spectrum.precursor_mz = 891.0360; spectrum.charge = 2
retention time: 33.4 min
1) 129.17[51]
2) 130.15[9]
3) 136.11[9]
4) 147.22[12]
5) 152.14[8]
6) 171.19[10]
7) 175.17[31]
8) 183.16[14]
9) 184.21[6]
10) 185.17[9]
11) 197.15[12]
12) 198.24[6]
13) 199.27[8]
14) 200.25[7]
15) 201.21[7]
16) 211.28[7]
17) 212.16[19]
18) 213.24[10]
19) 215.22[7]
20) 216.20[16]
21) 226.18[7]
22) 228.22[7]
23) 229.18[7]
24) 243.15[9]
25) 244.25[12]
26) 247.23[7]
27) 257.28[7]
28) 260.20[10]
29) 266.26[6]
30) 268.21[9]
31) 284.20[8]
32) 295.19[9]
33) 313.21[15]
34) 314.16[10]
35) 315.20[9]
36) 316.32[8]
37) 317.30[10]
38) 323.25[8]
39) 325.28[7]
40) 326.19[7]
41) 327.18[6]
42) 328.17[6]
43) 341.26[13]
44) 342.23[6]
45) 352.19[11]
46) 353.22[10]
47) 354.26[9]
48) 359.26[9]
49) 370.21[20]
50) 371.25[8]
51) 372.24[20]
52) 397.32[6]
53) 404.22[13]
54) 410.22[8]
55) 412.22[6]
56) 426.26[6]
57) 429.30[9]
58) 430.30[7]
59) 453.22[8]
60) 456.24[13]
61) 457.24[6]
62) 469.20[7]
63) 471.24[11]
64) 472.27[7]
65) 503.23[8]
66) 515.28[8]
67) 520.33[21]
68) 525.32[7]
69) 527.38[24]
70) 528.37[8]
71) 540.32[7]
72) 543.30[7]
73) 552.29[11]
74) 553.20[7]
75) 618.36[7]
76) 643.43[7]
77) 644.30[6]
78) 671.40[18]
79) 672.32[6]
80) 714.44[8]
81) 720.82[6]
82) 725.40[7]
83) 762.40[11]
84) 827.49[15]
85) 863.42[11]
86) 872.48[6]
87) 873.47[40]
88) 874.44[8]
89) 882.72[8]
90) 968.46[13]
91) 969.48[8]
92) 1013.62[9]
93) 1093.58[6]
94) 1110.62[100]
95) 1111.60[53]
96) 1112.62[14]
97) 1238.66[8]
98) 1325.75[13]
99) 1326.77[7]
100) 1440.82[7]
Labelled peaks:
y1	175.17
b2	228.22
a3	313.21
b3-H2O	323.25
b3	341.26
b4	456.24
a5	515.28
b5-H2O	525.32
b5	543.30
b6	671.40
b6 M+1	672.32
y6	714.44
y7	827.49
y9	1013.62
y10-NH3	1093.58
y10	1110.62
y10 M+1	1111.60
y11	1238.66
y12	1325.75
y12 M+1	1326.77
y13	1440.82
ID: KVLDSKPSVLALNIQR
Confidence: 0.99
Mods: none; Theoretical neutral mass: 1780.0571 Da; Precursor error: +0.2 ppm; Bonds covered: 9 of 15; From protein: Periplasmic serine endoprotease DegP (degP, P0C0V1); Residues: 449-464; Protein's organism: Escherichia coli; Neutral mass: 1780.057 Da

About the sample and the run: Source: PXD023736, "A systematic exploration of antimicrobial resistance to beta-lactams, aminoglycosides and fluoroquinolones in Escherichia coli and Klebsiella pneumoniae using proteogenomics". Taxon: Escherichia coli. Overnight Mueller-Hinton II broth cultures pelleted; lysis in deoxycholate buffer with heat and sonication, reduction, alkylation, acetone precipitation, trypsin digestion; nano-LC C18 90-min gradient, Orbitrap Fusion Lumos DDA, HCD with ion trap MS/MS. The sample: material: cell pellet; medium: Mueller-Hinton II broth; time: overnight culture. Proteins were proteolysed with trypsin. Fragmentation: HCD; instrument: Orbitrap Fusion Lumos. Fragments were measured at unit resolution, so match them within 0.5 m/z.